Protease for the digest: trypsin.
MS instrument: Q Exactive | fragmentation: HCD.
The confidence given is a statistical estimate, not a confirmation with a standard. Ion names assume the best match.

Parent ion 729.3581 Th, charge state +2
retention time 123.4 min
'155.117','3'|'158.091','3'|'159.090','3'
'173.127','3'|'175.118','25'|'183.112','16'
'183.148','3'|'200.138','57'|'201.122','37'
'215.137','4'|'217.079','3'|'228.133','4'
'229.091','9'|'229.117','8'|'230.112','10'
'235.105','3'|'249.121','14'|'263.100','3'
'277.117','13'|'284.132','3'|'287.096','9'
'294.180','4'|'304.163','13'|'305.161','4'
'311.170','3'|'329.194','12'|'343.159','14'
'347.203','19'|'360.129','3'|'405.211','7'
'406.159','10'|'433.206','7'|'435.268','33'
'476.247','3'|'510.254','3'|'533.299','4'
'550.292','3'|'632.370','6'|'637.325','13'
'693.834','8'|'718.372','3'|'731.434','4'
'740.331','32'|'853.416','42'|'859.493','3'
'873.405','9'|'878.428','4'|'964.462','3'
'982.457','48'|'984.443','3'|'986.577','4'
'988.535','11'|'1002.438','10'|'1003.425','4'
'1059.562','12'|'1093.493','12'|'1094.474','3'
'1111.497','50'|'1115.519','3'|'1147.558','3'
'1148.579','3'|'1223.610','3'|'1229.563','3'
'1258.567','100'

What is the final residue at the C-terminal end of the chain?
Residue: arginine (R).

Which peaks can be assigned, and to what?
| m/z | ion |
|---|---|
| 175.118 | y1 +R |
| 435.268 | y3 +LF |
| 550.292 | y4 +D |
| 637.325 | y5 +S |
| 740.331 | y6 +C |
| 853.416 | y7 +L |
| 982.457 | y8 +E |
| 1111.497 | y9 +E |
| 1258.567 | y10 +F |
| 693.834 | y11^2 +K |
| 200.138 | b2 +AK |
| 347.203 | b3 +F |
| 476.247 | b4 +E |
| 718.372 | b6 +EL |
| 158.091 | y1-NH3 |
| 305.161 | y2-NH3 |
| 1093.493 | y9-H2O |
| 1094.474 | y9-NH3 |
| 183.112 | b2-NH3 |
| 329.194 | b3-H2O |
| 201.122 | DL-CO internal |
| 229.117 | DL internal |
| 249.121 | FE-CO internal |
| 277.117 | FE internal |
| 405.211 | KFE internal |
| 406.159 | FEE internal |

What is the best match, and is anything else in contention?
AKFEELCSDLFR
Posterior probability: 0.99

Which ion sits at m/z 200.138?
m/z 200.138 is identified as b2, representing the first 2 residues (AK), charge 1+.

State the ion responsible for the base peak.
m/z 1258.567 corresponds to y10, i.e. the last 10 residues (FEELCSDLFR), charge 1+.

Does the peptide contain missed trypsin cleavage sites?
Cleavage was missed after K2, for a total of 1.